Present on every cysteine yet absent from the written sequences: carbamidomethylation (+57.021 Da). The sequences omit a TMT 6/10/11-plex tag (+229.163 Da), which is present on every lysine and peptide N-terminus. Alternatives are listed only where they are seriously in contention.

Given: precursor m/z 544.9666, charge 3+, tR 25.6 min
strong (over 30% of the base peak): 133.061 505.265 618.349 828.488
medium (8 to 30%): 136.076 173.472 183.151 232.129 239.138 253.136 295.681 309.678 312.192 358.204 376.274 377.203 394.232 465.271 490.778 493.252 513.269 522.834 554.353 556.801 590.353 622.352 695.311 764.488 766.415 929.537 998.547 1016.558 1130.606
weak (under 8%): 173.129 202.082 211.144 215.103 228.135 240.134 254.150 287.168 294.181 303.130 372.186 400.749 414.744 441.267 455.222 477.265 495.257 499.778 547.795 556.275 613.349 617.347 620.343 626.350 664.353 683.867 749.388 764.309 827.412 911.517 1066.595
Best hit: M[Oxidation]QLPLTSNLGTVN (0.99)
Molecular formula: C67[13C]4H122N17[15N]O23S; Theoretical neutral mass: 1631.8755 Da; Matched intensity: 60%; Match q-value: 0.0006; Termini: one end was not made by the enzyme; Residues the ladder does not order: P4-L5, L9-T11
Fragment annotation: y1 = 133.061, int LP-CO = 183.151, int SN = 202.082, int LP = 211.144, y2-NH3 = 215.103, int NL = 228.135, y2 = 232.129, int PLT-H2O = 294.181, int TSN = 303.130, int PLT = 312.192, y4-H2O = 372.186, b1 = 377.203, b2-CH4SO = 441.267, a2 = 477.265, b2 = 505.265, int PLTSN = 513.269, b3-CH4SO = 554.353, a3 = 590.353, b3 = 618.349, int PLTSNL = 626.350, b5-CH4SO = 764.488, b5 = 828.488, b6-H2O = 911.517, b6 = 929.537, b7-H2O = 998.547, b7 = 1016.558, b8 = 1130.606

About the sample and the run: This sample is of Chlamydomonas reinhardtii origin. Sample details: material: extracellular vesicles from culture medium. Peptides were generated by digestion with trypsin. Mass spectrometer: Orbitrap Fusion. Fragmentation method: HCD.